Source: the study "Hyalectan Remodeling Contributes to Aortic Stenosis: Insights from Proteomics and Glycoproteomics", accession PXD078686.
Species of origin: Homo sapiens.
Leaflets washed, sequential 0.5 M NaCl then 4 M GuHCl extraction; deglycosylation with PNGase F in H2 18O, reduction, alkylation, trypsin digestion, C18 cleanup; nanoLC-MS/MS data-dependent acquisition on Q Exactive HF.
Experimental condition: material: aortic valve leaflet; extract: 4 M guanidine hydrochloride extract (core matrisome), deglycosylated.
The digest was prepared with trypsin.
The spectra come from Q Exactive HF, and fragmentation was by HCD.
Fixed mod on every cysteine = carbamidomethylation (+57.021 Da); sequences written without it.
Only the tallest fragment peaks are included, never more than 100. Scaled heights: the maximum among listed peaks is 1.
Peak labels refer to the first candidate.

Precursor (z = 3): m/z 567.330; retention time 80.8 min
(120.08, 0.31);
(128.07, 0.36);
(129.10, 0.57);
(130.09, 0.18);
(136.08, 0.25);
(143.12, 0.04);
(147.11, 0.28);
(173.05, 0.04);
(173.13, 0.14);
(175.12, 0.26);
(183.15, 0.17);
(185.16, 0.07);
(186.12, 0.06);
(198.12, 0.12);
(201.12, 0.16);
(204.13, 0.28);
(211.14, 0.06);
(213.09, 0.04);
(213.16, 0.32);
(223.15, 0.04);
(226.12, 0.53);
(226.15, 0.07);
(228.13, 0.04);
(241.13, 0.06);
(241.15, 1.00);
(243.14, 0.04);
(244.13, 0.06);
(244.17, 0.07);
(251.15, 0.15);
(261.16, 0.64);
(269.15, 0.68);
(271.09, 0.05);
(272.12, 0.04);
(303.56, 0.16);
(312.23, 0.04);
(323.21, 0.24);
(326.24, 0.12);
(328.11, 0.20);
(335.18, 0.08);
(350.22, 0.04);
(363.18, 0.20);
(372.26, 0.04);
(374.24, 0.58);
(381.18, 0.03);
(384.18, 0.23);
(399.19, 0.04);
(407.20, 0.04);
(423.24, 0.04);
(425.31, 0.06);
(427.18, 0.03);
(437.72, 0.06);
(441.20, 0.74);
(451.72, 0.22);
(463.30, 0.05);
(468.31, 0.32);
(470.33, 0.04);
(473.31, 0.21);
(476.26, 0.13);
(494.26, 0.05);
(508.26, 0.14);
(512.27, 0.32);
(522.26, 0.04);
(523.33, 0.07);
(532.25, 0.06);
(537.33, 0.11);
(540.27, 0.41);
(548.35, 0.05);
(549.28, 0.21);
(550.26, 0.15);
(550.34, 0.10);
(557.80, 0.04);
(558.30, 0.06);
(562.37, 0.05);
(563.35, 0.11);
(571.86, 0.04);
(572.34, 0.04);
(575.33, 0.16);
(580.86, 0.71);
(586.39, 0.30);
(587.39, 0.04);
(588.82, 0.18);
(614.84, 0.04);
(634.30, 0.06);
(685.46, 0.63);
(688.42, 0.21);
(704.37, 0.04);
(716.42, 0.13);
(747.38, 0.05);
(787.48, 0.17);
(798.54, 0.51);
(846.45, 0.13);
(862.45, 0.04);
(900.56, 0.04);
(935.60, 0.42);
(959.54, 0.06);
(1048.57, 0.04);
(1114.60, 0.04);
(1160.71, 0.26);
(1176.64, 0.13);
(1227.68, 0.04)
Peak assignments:
y1-H2O	129.10
y1-NH3	130.09
y1	147.11
internal DG	173.05
internal LV-CO	185.16
y2-H2O	186.12
internal PQ-CO	198.12
y2	204.13
internal LV	213.16
internal HL-CO	223.15
internal PQ	226.12
internal LGG	228.13
a2	241.15
y3-H2O	243.14
y3-NH3	244.13
internal HL	251.15
y3	261.16
b2	269.15
internal DGV	272.12
internal VLV	312.23
internal LVL	326.24
internal HLV	350.22
internal PQH	363.18
y4	374.24
b3	384.18
internal LVLV	425.31
b4	441.20
b8²⁺	451.72
internal HLVL	463.30
y9²⁺	468.31
y5	473.31
internal PQHL	476.26
b9²⁺	508.26
a5	512.27
b5-H2O	522.26
b5	540.27
b10²⁺	557.80
y11-NH3²⁺	572.34
internal PQHLV	575.33
y11²⁺	580.86
y6	586.39
y7	685.46
internal PQHLVL	688.42
y14²⁺	716.42
y8	798.54
y9	935.60
b10	1114.60
y11	1160.71
b11	1227.68
Sequences that fit: {"(+26)-IEDGVPQHLVLVLGGK": 0.80}
Precursor neutral mass: 1698.968 Da